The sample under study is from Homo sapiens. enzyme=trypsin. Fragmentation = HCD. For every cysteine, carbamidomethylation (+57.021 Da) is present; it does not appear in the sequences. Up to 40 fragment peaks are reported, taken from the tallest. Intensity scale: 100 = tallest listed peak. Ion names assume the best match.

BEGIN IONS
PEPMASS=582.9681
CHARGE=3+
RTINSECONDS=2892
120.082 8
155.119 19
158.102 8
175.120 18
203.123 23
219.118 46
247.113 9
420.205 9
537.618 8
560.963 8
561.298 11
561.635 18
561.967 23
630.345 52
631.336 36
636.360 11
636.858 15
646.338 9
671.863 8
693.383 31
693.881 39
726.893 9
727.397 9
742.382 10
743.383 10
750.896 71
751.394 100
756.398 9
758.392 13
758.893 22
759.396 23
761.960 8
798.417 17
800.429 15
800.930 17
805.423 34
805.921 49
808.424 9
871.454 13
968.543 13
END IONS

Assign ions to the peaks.
y1 at 175.120, y3 at 420.205, y5 at 630.345, y8 at 968.543, y10^2 at 636.360, y11^2 at 693.383, y12^2 at 750.896, y13^2 at 800.429, b2 at 247.113, y12-NH3^2 at 742.382, a2 at 219.118, prec-CH4SO^3 at 561.635, imm(F) at 120.082, prec-CH4SO^3 13C at 561.967, y10^2 13C at 636.858, y11^2 13C at 693.881, y12^2 13C at 751.394, y13^2 13C at 800.930

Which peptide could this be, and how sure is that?
M(ox)VDNFRPLQPLMNR
Reliability: very strong
Alternatives: none found

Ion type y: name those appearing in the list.
y1, y3, y5, y8, y10, y11, y12 and y13.

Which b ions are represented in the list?
b2.

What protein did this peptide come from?
Carbonic anhydrase 5B, mitochondrial (CA5B, Q9Y2D0), residues 277 to 290.